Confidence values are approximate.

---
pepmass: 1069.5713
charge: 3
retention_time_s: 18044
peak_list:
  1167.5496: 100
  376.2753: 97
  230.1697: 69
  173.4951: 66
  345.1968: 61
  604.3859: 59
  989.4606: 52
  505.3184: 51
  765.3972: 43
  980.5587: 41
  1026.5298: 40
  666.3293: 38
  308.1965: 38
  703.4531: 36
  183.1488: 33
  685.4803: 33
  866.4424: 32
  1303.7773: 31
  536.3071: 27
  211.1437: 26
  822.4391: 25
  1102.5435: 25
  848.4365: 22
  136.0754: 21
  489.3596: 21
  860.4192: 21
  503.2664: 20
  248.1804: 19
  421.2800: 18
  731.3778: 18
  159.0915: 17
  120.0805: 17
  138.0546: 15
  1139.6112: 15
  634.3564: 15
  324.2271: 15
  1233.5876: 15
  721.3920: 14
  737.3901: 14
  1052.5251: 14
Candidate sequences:
1. [TMT6plex]-N[Deamidated]SAYVTWDPPIIDGGSPIINYVVEK[TMT6plex] | very strong, 99%
Modified residues: a TMT 6/10/11-plex tag on the N-terminus, deamidation on N1 and a TMT 6/10/11-plex tag on K25
Elemental formula: C143[13C]8H230N30[15N]2O44
Precursor error: -1.0 ppm
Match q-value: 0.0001
Precursor neutral mass: 3205.692 Da
Peak labels: y1 (376.28); y2 (505.32); y3 (604.39); y4 (703.45); y6 (980.56); y9 (1303.78); b1 (345.20); b3 (503.27); b4 (666.33); b5 (765.40); b6 (866.44); b7 (1052.53); b8 (1167.55); b6-H2O (848.44); internal PI-CO (183.15); internal PI (211.14); internal PPI (308.20); internal PII (324.23); internal PPII (421.28); internal PPIID (536.31); immonium Y (136.08); immonium W (159.09); intact tag (230.17)

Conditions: Source species: Sus scrofa domesticus. Sample details: strain: Large White; material: myocardial tissue. Digestion was done with trypsin. Spectra were acquired by HCD fragmentation; the instrument was Orbitrap Fusion.